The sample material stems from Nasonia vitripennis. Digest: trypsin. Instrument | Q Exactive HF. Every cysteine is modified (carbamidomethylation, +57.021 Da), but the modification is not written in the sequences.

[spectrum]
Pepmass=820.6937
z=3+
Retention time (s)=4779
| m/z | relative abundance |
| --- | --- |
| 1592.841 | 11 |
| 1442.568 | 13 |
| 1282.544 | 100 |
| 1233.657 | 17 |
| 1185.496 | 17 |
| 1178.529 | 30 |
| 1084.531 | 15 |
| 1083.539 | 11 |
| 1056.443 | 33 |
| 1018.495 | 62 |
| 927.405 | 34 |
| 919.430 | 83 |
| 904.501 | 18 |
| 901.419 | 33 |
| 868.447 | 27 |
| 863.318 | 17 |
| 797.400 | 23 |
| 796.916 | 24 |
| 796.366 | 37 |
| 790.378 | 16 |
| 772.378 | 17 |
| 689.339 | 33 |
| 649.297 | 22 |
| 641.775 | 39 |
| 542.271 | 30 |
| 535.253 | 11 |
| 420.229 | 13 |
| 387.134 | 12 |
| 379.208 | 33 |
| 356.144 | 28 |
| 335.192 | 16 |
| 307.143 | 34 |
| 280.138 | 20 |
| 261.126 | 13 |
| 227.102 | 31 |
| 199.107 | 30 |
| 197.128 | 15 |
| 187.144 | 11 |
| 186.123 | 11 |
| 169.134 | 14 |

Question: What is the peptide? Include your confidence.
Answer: AAHVYFTEVCPEEMFNDICK
Posterior probability: 0.99

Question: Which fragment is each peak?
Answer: 199.107 [int(PE-CO)] | 227.102 [int(PE)] | 280.138 [b3] | 307.143 [y2] | 356.144 [int(PEE)] | 379.208 [b4] | 387.134 [int(CPE)] | 420.229 [y3] | 535.253 [y4] | 542.271 [b5] | 641.775 [y10^2] | 649.297 [y5] | 689.339 [b6] | 772.378 [b7-H2O] | 790.378 [b7] | 796.366 [y6] | 901.419 [b8-H2O] | 919.430 [b8] | 927.405 [y7] | 1018.495 [b9] | 1056.443 [y8] | 1178.529 [b10] | 1185.496 [y9] | 1282.544 [y10] | 1442.568 [y11]

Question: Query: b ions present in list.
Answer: b3, b4, b5, b6, b7, b8, b9 and b10.